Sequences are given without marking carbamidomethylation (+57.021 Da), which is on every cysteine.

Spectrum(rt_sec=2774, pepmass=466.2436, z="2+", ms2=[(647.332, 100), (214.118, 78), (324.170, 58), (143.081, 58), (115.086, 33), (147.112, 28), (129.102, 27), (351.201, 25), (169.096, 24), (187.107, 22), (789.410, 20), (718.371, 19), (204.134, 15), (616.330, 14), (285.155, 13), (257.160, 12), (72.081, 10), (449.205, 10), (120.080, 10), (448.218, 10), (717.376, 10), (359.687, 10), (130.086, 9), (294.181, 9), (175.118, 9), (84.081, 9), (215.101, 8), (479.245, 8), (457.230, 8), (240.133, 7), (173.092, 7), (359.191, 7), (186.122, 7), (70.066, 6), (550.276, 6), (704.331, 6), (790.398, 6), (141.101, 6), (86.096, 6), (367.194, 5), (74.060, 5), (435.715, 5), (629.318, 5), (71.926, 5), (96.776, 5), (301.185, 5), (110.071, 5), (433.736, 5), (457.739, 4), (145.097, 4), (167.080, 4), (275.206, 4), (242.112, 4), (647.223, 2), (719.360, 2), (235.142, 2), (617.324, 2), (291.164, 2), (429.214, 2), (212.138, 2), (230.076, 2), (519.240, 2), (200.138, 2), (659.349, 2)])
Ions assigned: 147.112 = y1 +K | 291.164 = y3 +GS | 479.245 = y5 +ST | 550.276 = y6 +A | 647.332 = y7 +P | 324.170 = y7++ | 718.371 = y8 +A | 359.687 = y8++ | 789.410 = y9 +A | 143.081 = b2 +AA | 214.118 = b3 +A | 285.155 = b4 +A | 129.102 = y1-H2O | 130.086 = y1-NH3 | 629.318 = y7-H2O | 115.086 = a2 | 186.122 = a3 | 257.160 = a4 | 141.101 = int. AP-CO | 169.096 = int. AP | 240.133 = int. AAP | 70.066 = imm. P | 74.060 = imm. T | 84.081 = imm. K-NH3
ID: AAAAPASTGSK
Estimated confidence: firm
PTMs: none
Molecular formula: C38H66N12O15
Monoisotopic mass: 930.4771 Da
Backbone bonds with an ion: 7 of 10
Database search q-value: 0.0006
Order not fixed by the main ion series: S7-T8, G9-S10

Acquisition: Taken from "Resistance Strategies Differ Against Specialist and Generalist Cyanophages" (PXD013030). Recorded for this sample: organism: Synechococcus; treatment: cyanophage infection. Proteolytic enzyme: trypsin. The spectra come from Q Exactive, and fragmentation was by HCD.